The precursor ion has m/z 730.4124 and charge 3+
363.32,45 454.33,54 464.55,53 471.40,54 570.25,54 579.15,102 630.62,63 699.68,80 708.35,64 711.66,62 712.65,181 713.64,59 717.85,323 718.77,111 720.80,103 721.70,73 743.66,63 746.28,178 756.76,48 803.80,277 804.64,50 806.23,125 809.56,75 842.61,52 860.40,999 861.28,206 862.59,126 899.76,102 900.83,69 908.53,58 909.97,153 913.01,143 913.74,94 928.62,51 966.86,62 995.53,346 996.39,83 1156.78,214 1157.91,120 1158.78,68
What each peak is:
746.28  y14^2+
803.80  y15^2+
860.40  y16^2+
909.97  y17^2+
966.86  y18^2+
995.53  y19^2+
471.40  b5
454.33  b5-NH3
Match: SLGNVIDPLDVIHGITLDGLK
How sure: very likely
PTMs: none; Elemental formula: C98H165N25O31; Monoisotopic mass: 2188.2103 Da; Error: +2.3 ppm; Explained intensity: 41%; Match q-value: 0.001; Order taken from the database: S1-L2, P8-K21

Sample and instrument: Sample: Selaginella moellendorffii. Experimental condition: run type: fraction series; material: green tissue; extract: native protein extract, size exclusion chromatography; fraction: SEC fraction 12. Protein digestion was performed with trypsin. The peptides were measured on Orbitrap Fusion Lumos. Fragments were measured at unit resolution, so match them within 0.5 m/z.